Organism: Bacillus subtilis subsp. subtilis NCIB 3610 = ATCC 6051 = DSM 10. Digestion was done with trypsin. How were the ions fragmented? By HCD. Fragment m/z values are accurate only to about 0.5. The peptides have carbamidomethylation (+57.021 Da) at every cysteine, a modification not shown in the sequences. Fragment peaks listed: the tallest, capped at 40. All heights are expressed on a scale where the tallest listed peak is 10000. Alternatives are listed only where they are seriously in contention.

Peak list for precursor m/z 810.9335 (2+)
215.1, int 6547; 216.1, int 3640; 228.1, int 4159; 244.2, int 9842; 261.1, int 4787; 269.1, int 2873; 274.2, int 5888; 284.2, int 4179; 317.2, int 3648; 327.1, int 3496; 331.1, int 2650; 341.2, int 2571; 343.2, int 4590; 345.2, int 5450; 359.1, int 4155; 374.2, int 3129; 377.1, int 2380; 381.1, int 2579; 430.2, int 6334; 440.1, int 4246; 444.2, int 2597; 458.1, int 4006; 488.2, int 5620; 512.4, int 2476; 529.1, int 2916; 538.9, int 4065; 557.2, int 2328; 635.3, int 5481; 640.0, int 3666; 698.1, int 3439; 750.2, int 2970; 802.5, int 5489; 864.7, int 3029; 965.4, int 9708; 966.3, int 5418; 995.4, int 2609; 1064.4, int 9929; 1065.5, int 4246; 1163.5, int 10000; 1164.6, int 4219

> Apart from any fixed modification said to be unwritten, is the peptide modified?
None.

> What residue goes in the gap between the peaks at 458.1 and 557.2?
Observed 99.1, residue mass 99.1, matched to valine (V).

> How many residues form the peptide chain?
Residues: 15.

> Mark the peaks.
y2: 261.1
y3: 374.2
y4: 488.2
y5: 635.3
y6: 750.2
y8: 965.4
y9: 1064.4
y10: 1163.5
b2: 215.1
b4: 359.1
b5: 458.1
b6: 557.2
b3-H2O: 284.2
b4-H2O: 341.2
b5-H2O: 440.1
a3: 274.2
a4: 331.1
a5: 430.2
a6: 529.1
y8 M+1: 966.3
y9 M+1: 1065.5
y10 M+1: 1164.6

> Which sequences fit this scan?
LTSGVVVTNDFNLNK
Probability: 99%

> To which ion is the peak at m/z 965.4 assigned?
Ion: y8. m/z: 965.4. Corresponds to the last 8 residues (TNDFNLNK), charge 1+.

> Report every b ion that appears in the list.
b2, b4, b5 and b6.

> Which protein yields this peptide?
Uncharacterized PIN and TRAM-domain containing protein YacL (yacL, Q06754), residues 259 to 273.